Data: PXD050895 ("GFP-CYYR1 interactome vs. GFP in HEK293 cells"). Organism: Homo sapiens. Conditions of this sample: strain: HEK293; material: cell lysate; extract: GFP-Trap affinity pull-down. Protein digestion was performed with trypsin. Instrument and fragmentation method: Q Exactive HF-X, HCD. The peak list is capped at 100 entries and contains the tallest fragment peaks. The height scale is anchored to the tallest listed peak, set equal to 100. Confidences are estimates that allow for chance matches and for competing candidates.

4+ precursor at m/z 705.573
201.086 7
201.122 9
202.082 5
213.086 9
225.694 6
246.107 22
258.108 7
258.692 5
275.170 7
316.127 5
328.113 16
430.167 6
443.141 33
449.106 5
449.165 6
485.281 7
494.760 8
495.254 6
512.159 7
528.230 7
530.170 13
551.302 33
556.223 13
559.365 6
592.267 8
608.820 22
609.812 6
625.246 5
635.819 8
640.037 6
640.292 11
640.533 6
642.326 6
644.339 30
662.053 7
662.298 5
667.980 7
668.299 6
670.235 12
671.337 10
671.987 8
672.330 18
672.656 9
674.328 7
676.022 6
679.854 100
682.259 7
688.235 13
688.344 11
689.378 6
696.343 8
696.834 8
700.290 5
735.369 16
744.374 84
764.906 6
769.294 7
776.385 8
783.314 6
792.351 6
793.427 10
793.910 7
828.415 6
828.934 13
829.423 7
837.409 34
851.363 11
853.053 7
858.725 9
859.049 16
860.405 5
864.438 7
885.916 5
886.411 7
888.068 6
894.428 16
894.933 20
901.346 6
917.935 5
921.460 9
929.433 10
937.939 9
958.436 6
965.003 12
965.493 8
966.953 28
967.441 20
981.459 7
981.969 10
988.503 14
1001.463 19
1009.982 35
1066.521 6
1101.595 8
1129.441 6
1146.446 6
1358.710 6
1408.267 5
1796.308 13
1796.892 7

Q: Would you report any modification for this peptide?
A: Negative.

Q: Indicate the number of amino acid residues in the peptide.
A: A total of 26 residues.

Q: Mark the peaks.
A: 275.170 y2, 559.365 y4, 988.503 y8, 494.760 y8(2+), 1101.595 y9, 551.302 y9(2+), 608.820 y10(2+), 644.339 y11(2+), 1358.710 y12, 679.854 y12(2+), 744.374 y13(2+), 837.409 y14(2+), 894.428 y15(2+), 937.939 y16(2+), 981.459 y17(2+), 1009.982 y18(2+), 1066.521 y19(2+), 858.725 y23(3+), 246.107 b3, 688.235 b7, 1146.446 b12, 635.819 y11-NH3(2+), 671.337 y12-NH3(2+), 735.369 y13-H2O(2+), 828.415 y14-H2O(2+), 885.916 y15-NH3(2+), 929.433 y16-NH3(2+), 1001.463 y18-NH3(2+), 670.235 b7-H2O, 783.314 b8-H2O, 1129.441 b12-NH3, 201.086 internal-EA, 202.082 internal-SN, 213.086 internal-PD, 258.108 internal-AAD, 316.127 internal-WE, 328.113 internal-PDD, 430.167 internal-NWE, 443.141 internal-PDDD, 556.223 internal-PDDDL, 886.411 y15-NH3(2+)+i, 894.933 y15(2+)+i, 981.969 y17(2+)+i

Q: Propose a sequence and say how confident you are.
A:
#1 SASPDDDLGSSNWEAADLGNEERKQK: 99%